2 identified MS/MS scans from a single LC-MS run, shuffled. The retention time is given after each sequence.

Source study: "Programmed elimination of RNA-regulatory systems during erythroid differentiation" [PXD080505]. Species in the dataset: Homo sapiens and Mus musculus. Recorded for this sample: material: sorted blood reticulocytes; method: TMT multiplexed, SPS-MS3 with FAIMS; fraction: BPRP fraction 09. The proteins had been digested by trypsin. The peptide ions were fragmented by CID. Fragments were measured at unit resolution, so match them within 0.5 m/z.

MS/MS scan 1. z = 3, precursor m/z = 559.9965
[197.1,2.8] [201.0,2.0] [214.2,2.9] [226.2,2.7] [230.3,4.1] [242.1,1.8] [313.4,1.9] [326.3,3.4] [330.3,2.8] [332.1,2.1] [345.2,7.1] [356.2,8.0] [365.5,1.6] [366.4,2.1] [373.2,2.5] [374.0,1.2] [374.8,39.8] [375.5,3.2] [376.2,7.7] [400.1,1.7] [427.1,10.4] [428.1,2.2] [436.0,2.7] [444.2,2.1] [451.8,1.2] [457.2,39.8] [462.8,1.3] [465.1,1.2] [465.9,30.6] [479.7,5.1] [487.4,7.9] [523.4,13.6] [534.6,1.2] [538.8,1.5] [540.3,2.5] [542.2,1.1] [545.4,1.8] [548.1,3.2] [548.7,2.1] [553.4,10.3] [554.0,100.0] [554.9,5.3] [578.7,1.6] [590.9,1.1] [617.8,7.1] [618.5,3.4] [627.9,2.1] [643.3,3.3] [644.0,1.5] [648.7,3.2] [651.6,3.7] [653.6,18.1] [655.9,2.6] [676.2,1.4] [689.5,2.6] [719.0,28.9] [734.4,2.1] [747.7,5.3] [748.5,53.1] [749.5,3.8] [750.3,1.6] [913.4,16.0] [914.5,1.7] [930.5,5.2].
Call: QLMAEK(tmt)PQFK(tmt)
ID confidence: near certain
Assigned peaks:
- 748.5: y4
- 457.2: b6-H2O++ or b6-NH3++
- 374.8: y4++
- 465.9: b6++
- 719.0: y8++
- 653.6: y7++
- 913.4: b6-NH3
- 523.4: y2
- 427.1: b4-NH3
- 553.4: y5++
- 356.2: b3-NH3
- 376.2: y1
- 345.2: a3
- 930.5: b6
- 749.5: y4 isotope
- 651.6: y3
- 214.2: a2
- 373.2: b3
- 428.1: b4-NH3 isotope
- 444.2: b4
- 914.5: b6-NH3 isotope
Recorded at 27.5 min

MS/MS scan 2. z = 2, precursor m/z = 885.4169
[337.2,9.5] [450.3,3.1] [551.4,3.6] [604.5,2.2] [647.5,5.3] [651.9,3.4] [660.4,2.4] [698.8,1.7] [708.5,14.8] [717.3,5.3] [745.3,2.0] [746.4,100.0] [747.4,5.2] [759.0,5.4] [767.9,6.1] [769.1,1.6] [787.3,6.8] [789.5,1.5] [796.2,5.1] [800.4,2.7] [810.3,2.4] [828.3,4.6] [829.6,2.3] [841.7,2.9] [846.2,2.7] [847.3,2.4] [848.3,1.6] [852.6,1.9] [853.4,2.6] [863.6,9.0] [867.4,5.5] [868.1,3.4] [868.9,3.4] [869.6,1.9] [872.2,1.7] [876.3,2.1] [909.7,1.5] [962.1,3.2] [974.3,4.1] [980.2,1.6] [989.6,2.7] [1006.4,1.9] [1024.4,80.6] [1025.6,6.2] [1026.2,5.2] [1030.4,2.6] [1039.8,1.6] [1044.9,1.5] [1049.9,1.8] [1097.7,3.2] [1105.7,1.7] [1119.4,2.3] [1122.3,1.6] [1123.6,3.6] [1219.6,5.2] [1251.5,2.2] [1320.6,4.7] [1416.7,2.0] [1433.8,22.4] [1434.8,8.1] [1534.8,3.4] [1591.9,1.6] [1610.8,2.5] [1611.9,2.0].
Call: (tmt)-MSAQVPMNMTITGC(cam)
ID confidence: near certain
Assigned peaks:
- 746.4: b5
- 1024.4: y9
- 1433.8: b11
- 337.2: y3
- 1434.8: b11 isotope
- 1025.6: y9 isotope
- 647.5: b4
- 1219.6: b9
- 747.4: b5 isotope
- 796.2: y7
- 1320.6: b10
- 974.3: b7
- 1123.6: y10
- 551.4: y5
- 1534.8: b12
- 450.3: y4
- 1251.5: y11
Recorded at 64.9 min